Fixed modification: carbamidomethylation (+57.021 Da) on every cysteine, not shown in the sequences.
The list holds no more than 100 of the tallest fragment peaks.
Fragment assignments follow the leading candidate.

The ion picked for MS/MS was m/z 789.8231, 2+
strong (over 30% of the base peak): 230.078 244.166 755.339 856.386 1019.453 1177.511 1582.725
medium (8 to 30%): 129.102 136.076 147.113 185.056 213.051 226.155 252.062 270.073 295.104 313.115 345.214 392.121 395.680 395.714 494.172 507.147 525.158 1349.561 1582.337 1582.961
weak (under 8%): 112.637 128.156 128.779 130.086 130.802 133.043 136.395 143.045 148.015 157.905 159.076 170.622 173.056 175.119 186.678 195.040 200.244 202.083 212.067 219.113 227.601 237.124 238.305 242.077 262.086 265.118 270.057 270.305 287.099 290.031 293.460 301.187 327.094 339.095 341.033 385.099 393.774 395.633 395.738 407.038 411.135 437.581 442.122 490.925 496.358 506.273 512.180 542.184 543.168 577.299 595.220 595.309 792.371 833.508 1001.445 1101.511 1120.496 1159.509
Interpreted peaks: 147.113 (y1), 244.166 (y2), 345.214 (y3), 595.309 (y5), 755.339 (y6), 856.386 (y7), 1019.453 (y8), 1120.496 (y9), 1177.511 (y10), 1349.561 (y12), 230.078 (b2), 287.099 (b3), 129.102 (y1-H2O), 130.086 (y1-NH3), 226.155 (y2-H2O), 577.299 (y5-H2O), 1001.445 (y8-H2O), 1159.509 (y10-H2O), 212.067 (b2-H2O), 213.051 (b2-NH3), 270.073 (b3-NH3), 385.099 (b4-NH3), 442.122 (b5-NH3), 542.184 (b6-H2O), 543.168 (b6-NH3), 202.083 (a2), 159.076 (GT internal), 173.056 (GD internal), 237.124 (TY-CO internal), 262.086 (TC internal), 265.118 (TY internal), 411.135 (CSY internal), 512.180 (YTCS internal), 133.043 (imm(C(cam))), 136.076 (imm(Y))
Top candidate: DNGDGTYTCSYTPK (0.99)
Mods: only the fixed ones
Chemical formula: C65H95N17O27S
Calculated monoisotopic mass: 1577.6304 Da
Precursor error: +0.8 ppm
Backbone bonds with an ion: 11 of 13
Precursor neutral mass: 1577.632 Da

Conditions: Sample source (organism): Schistosoma mansoni. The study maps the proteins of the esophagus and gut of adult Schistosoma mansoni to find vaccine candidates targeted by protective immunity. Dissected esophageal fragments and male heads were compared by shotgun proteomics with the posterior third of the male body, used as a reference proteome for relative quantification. Sample details: material: esophageal fragment; time: adult, 45 days after mouse infection. Digestion enzyme: trypsin.